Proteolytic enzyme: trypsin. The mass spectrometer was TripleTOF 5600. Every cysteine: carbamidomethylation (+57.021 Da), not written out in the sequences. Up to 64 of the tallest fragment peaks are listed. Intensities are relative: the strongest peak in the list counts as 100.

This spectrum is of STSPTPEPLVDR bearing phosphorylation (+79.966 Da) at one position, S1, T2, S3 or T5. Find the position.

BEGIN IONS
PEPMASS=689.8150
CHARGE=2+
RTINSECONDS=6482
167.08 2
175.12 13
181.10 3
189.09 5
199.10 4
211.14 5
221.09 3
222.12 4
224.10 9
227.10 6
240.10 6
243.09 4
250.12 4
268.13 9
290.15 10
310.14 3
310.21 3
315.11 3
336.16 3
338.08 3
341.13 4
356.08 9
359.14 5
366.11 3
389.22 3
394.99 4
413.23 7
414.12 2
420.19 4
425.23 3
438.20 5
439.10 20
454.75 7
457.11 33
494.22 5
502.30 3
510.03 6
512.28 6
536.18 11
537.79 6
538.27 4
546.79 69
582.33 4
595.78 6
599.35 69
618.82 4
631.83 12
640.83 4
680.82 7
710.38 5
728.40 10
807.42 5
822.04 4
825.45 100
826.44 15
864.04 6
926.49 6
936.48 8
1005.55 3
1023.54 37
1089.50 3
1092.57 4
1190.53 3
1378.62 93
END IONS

The evidence from b2 at 189.09, y10++ at 595.78 and y10 at 1190.53 fits S3 and not T2. The ions b2 at 189.09, y10++ at 595.78 and y10 at 1190.53 fit S3 and not S1. S3 accounts for b3 at 356.08, y9++ at 512.28 and y9 at 1023.54, which T5 cannot do. It is on S3, making the peptide STS(ph)PTPEPLVDR.

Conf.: very high, 99%
Matched peaks: 175.12 (y1); 189.09 (b2); 211.14 (internal PL); 290.15 (y2); 338.08 (b3-H2O); 356.08 (b3); 389.22 (y3); 413.23 (y7++); 454.75 (y8-H2O++); 502.30 (y4); 512.28 (y9++); 536.18 (b5-H2O); 546.79 (y10-H3PO4++); 582.33 (y5-NH3); 595.78 (y10++); 599.35 (y5); 640.83 (precursor-H3PO4++); 680.82 (precursor-H2O++); 710.38 (y6-H2O); 728.40 (y6); 825.45 (y7); 926.49 (y8); 1005.55 (y9-H2O); 1023.54 (y9); 1089.50 (b10); 1092.57 (y10-H3PO4); 1190.53 (y10); 1378.62 (precursor)